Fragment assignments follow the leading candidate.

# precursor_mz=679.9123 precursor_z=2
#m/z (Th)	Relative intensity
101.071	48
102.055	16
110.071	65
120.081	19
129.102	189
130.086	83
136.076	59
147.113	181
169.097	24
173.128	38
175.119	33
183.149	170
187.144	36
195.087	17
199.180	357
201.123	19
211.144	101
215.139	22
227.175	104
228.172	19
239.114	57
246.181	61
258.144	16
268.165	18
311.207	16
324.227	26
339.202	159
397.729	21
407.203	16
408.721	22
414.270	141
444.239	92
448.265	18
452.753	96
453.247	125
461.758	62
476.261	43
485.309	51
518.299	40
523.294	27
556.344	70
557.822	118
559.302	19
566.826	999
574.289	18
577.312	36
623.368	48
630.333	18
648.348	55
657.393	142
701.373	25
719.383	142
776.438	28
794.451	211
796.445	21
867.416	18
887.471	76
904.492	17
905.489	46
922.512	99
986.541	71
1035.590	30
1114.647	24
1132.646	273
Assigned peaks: [(147.113, "y1 +K"), (246.181, "y2 +V"), (414.270, "y4 +PA"), (485.309, "y5 +A"), (556.344, "y6 +A"), (657.393, "y7 +T"), (794.451, "y8 +H"), (397.729, "y8(2+)"), (922.512, "y9 +Q"), (461.758, "y9(2+)"), (1035.590, "y10 +I"), (518.299, "y10(2+)"), (1132.646, "y11 +P"), (566.826, "y11(2+)"), (623.368, "y12(2+) +I"), (227.175, "b2 +II"), (324.227, "b3 +P"), (129.102, "y1-H2O"), (130.086, "y1-NH3"), (228.172, "y2-H2O"), (776.438, "y8-H2O"), (904.492, "y9-H2O"), (905.489, "y9-NH3"), (452.753, "y9-H2O(2+)"), (453.247, "y9-NH3(2+)"), (557.822, "y11-H2O(2+)"), (199.180, "a2"), (169.097, "internal AP"), (183.149, "internal IP-CO"), (211.144, "internal IP"), (239.114, "internal HT"), (268.165, "internal PAV"), (339.202, "internal PIQ"), (476.261, "internal PIQH"), (577.312, "internal PIQHT"), (648.348, "internal PIQHTA"), (101.071, "imm. Q"), (110.071, "imm. H")]
Call: IIPIQHTAAPAVK (near certain)
Mods: none
Monoisotopic mass: 1357.8082 Da
Mass error: +1.4 ppm
Backbone bonds with an ion: 11 of 12
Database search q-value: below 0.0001
Source protein: SHSP domain-containing protein (100114572, A0A7M7QS06)
Organism: Nasonia vitripennis
Measured neutral mass: 1357.810 Da
Stretches of unproven order: P10-A11

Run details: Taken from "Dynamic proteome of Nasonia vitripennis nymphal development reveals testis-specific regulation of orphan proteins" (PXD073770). Sample from Nasonia vitripennis. The protease used was trypsin. What were the spectra measured on? Q Exactive HF.